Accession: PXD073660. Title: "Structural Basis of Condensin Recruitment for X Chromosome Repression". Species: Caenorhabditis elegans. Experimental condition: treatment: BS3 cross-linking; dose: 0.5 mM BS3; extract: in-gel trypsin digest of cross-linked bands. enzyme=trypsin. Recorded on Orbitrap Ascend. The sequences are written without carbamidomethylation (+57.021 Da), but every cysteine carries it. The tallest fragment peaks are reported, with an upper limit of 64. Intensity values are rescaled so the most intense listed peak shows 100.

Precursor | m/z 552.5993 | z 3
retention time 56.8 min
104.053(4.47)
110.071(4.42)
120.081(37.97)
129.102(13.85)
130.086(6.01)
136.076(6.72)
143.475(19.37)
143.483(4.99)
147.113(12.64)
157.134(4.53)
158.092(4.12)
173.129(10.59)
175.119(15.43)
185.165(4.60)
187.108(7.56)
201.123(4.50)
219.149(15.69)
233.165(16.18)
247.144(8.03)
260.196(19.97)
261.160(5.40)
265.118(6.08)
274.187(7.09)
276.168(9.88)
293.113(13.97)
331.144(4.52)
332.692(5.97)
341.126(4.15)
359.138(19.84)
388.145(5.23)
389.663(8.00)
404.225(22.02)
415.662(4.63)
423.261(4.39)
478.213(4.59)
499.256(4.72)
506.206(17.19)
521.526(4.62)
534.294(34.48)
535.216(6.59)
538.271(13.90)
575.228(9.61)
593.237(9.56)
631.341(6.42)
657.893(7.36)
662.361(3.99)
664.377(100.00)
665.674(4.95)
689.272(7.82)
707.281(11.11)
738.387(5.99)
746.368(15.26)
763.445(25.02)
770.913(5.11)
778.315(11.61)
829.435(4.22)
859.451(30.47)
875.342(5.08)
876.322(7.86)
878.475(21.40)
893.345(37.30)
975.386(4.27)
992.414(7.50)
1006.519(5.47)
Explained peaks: y1 +R at 175.119, y2 +T at 276.168, y3 +Q at 404.225, y5 +LF at 664.377, y5++ at 332.692, y6 +V at 763.445, y7 +D at 878.475, b3 +[+42.0106]-QGM at 359.138, b4 +F at 506.206, b5 +S at 593.237, b6 +N at 707.281, b7 +A at 778.315, b8 +D at 893.345, b9 +V at 992.414, y1-NH3 at 158.092, b3-H2O at 341.126, b5-H2O at 575.228, b6-H2O at 689.272, b8-H2O at 875.342, b8-NH3 at 876.322, b9-NH3 at 975.386, a3 at 331.144, a4 at 478.213, int. LF-CO at 233.165, int. LF at 261.160, int. SNAD at 388.145, imm(M) at 104.053, imm(F) at 120.081
Top candidate: [+42.0106]-QGMFSNADVLFQTR (85%)
Calculated monoisotopic mass: 1654.7773 Da; Error: -0.8 ppm; Matched intensity: 56%; Cleavages seen: 10 of 13; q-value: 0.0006; Protein's organism: Caenorhabditis elegans; Order not shown by the fragments: Q1-M3, L10-F11